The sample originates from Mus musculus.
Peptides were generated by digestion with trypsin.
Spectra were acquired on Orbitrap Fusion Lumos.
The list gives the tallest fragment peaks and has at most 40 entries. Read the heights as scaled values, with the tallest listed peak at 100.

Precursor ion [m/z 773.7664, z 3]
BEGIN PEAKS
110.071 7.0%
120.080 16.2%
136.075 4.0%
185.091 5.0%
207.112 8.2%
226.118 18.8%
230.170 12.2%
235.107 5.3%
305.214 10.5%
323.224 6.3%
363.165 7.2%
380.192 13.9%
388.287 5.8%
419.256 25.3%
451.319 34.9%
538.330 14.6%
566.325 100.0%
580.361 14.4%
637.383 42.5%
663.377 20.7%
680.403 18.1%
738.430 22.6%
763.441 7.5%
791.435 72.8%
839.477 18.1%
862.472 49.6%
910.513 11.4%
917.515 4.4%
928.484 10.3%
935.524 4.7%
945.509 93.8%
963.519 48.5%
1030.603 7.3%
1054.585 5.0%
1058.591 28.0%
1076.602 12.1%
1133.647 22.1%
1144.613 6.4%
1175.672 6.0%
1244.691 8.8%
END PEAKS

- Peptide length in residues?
  16 residues long.

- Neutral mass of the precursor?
  Mass (neutral) 2318.277 Da, computed as (m/z − 1.00728) × 3.

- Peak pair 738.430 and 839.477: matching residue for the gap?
  The peaks are 101.047 apart, matching threonine (T) with residue mass 101.048.

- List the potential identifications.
  (+304.21)-NFPQATLVSFATTGEK(+304.21)
Confidence: 99%

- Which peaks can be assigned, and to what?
  120.080: imm F; 207.112: int. SF-CO; 226.118: int. PQ; 235.107: int. SF; 305.214: whole tag; 419.256: b(1); 451.319: y(1); 538.330: a(2); 566.325: b(2); 580.361: y(2); 637.383: y(3); 663.377: b(3); 738.430: y(4); 763.441: a(4); 791.435: b(4); 839.477: y(5); 862.472: b(5); 910.513: y(6); 935.524: a(6); 945.509: b(6)-H2O; 963.519: b(6); 1058.591: b(7)-H2O; 1076.602: b(7); 1144.613: y(8); 1175.672: b(8); 1244.691: b(9)-H2O

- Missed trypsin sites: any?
  Zero.

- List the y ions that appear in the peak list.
  y1, y2, y3, y4, y5, y6 and y8.

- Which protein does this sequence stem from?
  ER membrane protein complex subunit 1 (Emc1, Q8C7X2), residues 316 to 331.

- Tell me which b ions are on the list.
  b1, b2, b3, b4, b5, b6, b7 and b8.